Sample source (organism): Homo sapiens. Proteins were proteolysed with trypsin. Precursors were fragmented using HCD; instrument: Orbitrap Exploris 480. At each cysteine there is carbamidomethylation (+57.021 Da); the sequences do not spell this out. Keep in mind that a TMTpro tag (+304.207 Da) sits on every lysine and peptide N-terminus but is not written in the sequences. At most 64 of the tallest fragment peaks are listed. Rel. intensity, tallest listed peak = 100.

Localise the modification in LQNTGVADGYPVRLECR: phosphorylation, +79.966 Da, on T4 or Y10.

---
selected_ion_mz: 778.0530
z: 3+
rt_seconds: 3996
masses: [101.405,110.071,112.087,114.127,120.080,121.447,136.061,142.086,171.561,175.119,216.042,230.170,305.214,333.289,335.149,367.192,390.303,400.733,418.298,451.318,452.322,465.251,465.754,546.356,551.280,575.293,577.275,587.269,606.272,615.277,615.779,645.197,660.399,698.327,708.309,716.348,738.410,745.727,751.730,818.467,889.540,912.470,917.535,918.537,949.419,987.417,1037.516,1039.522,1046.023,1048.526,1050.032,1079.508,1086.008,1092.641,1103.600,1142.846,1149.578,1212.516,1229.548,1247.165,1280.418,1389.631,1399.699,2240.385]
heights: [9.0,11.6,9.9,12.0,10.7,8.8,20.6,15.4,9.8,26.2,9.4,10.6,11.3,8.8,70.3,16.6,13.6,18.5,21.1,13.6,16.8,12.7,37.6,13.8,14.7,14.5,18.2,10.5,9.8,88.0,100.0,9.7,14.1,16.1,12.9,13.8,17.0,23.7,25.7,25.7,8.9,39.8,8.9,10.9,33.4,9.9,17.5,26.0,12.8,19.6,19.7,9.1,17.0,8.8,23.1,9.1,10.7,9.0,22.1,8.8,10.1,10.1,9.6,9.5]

With the modification at Y10, the peptide reads LQNTGVADGY[+79.9663]PVRLECR. Modification at Y10 explains y(9)^2+ at 615.277, b(5) at 818.467 and b(8) at 1103.600; modification at T4 does not.

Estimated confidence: 0.99
Ion assignments:
ion	m/z
immonium R-NH3	112.087
y(1)	175.119
immonium Y(ph)	216.042
intact tag	305.214
y(2)	335.149
y(5)^2+	367.192
a(1)	390.303
b(1)	418.298
y(7)^2+	465.251
b(2)	546.356
y(4)	577.275
y(9)-H2O^2+	606.272
y(9)^2+	615.277
y(9)^2+ iso1	615.779
b(3)	660.399
y(11)^2+	708.309
y(5)-NH3	716.348
b(5)	818.467
a(6)	889.540
y(7)-NH3	912.470
b(6)	917.535
y(16)-NH3^2+	949.419
b(16)^2+	1079.508
b(8)	1103.600
y(9)-NH3	1212.516
y(9)	1229.548